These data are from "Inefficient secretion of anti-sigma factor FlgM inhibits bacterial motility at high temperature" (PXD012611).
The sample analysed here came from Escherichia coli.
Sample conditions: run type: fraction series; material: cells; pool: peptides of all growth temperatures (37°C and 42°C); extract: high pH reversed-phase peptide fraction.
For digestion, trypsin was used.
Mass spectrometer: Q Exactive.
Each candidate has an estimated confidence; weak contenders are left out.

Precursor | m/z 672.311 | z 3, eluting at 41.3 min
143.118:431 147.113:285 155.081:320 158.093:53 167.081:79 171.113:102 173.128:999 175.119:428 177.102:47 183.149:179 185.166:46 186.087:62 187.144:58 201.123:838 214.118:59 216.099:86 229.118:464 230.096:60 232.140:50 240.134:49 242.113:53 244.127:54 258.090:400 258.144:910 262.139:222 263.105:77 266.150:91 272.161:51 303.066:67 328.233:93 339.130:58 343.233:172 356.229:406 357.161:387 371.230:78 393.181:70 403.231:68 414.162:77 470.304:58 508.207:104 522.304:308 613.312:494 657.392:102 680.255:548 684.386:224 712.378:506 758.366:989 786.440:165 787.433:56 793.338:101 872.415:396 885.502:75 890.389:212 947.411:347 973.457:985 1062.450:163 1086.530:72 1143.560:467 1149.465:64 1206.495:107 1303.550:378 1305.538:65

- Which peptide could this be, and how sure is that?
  {"KAGVPC[Carbamidomethyl]VPGSDGPLGDDMDK": "high"}

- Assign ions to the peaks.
  y1 (147.113) | y2 (262.139) | y3 (393.181) | y4 (508.207) | y6 (680.255) | y7 (793.338) | y8 (890.389) | y9 (947.411) | y10 (1062.450) | y11 (1149.465) | y12 (1206.495) | y13 (1303.550) | b4 (356.229) | b6 (613.312) | b7 (712.378) | y2-18 (244.127) | b3-17 (240.134) | a4 (328.233) | a7 (684.386) | int. PGS (242.113) | int. VPC[Carbamidomethyl] (357.161) | int. PGSDG (414.162)
Apparently also in the isolation window: SLGITNPEEIDR [z=2] - y1 (175.119) | b2 (201.123) | b3 (258.144) | b4 (371.230) | y3 (403.231) | y6 (758.366) | y7 (872.415) | y8 (973.457) | y10 (1143.560)